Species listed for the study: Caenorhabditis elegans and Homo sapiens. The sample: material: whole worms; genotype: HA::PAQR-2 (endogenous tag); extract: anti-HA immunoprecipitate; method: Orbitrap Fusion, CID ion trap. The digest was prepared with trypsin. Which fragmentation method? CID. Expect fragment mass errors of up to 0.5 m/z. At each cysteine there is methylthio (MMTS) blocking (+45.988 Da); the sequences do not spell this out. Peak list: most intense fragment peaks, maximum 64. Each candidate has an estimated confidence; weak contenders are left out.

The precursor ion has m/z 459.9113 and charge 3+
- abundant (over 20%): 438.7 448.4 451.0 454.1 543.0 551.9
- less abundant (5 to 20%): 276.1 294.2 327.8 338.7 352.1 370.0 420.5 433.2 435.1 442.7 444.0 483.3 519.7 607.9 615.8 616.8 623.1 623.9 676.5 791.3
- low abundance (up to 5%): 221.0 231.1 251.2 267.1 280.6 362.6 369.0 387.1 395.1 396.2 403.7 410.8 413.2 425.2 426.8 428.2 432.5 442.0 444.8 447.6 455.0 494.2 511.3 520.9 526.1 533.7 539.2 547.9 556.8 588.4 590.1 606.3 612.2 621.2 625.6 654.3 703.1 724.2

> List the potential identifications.
- FKHLKTEAEM(ox)K, 99%

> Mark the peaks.
294.2 is y2 +M(ox)K | 494.2 is y4 +AE | 623.1 is y5 +E | 724.2 is y6 +T | 551.9 is y9(2+) +HLK | 276.1 is b2 +FK | 413.2 is b3 +H | 654.3 is b5 +LK | 327.8 is b5(2+) | 442.7 is b7(2+) +TE | 543.0 is b9(2+) or y9-H2O(2+) | 454.1 is precursor-H2O(3+)

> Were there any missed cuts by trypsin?
2 missed: after K2 and K5.